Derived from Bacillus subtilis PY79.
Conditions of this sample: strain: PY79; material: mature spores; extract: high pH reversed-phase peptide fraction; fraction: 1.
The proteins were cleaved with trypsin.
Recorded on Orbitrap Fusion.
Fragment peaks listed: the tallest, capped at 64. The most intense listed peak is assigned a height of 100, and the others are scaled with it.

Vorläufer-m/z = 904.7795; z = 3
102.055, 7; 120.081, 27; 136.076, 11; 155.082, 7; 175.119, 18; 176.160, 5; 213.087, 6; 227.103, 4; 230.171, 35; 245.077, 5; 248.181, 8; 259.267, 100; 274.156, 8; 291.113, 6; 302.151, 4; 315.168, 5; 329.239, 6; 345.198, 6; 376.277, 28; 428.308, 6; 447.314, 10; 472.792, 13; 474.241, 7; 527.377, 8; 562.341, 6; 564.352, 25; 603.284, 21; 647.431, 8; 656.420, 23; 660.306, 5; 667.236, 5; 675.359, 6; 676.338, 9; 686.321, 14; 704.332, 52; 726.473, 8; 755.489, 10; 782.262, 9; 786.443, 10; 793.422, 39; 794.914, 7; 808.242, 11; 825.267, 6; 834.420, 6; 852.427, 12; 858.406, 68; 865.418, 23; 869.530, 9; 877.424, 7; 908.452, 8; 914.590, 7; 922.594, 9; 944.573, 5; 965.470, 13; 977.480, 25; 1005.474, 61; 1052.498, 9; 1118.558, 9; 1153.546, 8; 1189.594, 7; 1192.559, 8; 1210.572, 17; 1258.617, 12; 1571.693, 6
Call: (tmt)-DEETPGFLASVQGTSGNGGDILYR - 0.90
Molecular formula: C114[13C]4H183N30[15N]O42
Explained intensity: 51%
Bonds covered: 11 of 23
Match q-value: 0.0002
Organism: Bacillus subtilis
Measured neutral mass: 2711.317 Da
Residues the ladder does not order: P5-G6, S10-N17, G18-D20, I21-Y23
Peak identities: y(1) = 175.119, y(4) = 564.352, y(7) = 793.422, b(1) = 345.198, b(2) = 474.241, b(3) = 603.284, b(4) = 704.332, b(6) = 858.406, b(7) = 1005.474, b(8) = 1118.558, b(9) = 1189.594, y(12)-NH3 = 1192.559, b(4)-H2O = 686.321, b(10)-H2O = 1258.617, a(4) = 676.338, a(7) = 977.480, internal PG = 155.082, internal PGF = 302.151, internal SVQ = 315.168, imm(E) = 102.055, imm(F) = 120.081, imm(Y) = 136.076, intact tag = 230.171